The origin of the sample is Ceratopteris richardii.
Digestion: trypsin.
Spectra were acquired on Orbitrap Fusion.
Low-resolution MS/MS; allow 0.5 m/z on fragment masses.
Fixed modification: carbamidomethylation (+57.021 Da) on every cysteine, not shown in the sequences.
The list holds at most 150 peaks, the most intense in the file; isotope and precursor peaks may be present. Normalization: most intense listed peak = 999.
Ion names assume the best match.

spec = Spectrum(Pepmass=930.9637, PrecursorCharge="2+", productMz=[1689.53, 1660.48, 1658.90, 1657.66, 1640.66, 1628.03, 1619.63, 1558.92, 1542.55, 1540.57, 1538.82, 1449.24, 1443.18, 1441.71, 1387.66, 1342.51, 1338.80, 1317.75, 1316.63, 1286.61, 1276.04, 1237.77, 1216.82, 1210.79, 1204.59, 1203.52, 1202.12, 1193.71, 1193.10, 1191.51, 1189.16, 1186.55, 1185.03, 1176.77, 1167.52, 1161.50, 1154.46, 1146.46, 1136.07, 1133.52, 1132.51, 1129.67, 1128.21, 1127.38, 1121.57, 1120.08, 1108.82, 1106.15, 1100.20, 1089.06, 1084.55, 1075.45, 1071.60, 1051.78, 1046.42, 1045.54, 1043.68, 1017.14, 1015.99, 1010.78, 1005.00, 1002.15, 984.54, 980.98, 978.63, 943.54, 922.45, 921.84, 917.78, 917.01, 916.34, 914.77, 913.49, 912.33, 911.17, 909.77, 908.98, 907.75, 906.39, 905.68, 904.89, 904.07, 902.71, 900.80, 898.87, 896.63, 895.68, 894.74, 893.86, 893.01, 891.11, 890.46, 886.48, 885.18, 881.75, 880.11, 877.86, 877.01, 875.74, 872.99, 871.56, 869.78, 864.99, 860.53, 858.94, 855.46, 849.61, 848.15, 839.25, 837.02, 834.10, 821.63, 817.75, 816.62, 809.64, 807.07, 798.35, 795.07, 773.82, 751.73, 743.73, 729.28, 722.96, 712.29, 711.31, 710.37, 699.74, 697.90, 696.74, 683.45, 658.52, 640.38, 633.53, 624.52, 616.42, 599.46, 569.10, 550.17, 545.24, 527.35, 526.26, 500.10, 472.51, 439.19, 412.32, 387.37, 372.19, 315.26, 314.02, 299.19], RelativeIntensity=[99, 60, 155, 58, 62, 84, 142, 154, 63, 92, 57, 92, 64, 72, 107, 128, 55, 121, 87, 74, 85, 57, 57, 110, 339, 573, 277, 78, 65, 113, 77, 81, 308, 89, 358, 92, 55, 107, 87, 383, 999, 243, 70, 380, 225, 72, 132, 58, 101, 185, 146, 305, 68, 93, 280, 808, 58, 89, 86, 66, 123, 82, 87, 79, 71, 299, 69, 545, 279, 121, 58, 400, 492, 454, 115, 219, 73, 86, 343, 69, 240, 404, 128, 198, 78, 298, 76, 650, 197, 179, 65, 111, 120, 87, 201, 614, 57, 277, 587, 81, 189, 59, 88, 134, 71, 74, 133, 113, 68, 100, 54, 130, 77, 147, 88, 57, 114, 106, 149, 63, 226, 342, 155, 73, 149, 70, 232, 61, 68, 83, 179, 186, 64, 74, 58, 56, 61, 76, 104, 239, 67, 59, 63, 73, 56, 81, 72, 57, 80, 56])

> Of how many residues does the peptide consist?
It has 19 residues.

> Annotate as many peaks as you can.
y10+ (1045.54) | y11+ (1132.51) | y12+ (1203.52) | y13+ (1316.63) | y14+ (1387.66) | b4+ (387.37) | b6+ (545.24) | b8+ (729.28) | b10+ (913.49) | b14+ (1342.51) | b17+ (1657.66) | y12-NH3+ (1186.55) | b6-H2O+ (527.35) | b7-H2O+ (640.38) | b8-H2O+ (711.31) | b9-H2O+ (798.35) | b17-NH3+ (1640.66) | precursor-H2O++ (921.84) | b8-H2O+ isotope (712.29) | y10+ isotope (1046.42) | y11+ isotope (1133.52) | y12+ isotope (1204.59)

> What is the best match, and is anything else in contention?
SLADSAIASPENSVSEVGK (0.99)

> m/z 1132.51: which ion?
m/z 1132.51 corresponds to y11+, i.e. the last 11 residues (SPENSVSEVGK), charge 1+.

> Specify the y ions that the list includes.
y10, y11, y12, y13 and y14.

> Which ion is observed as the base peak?
The ion y11+ accounts for m/z 1132.51: the last 11 residues (SPENSVSEVGK), charge 1+.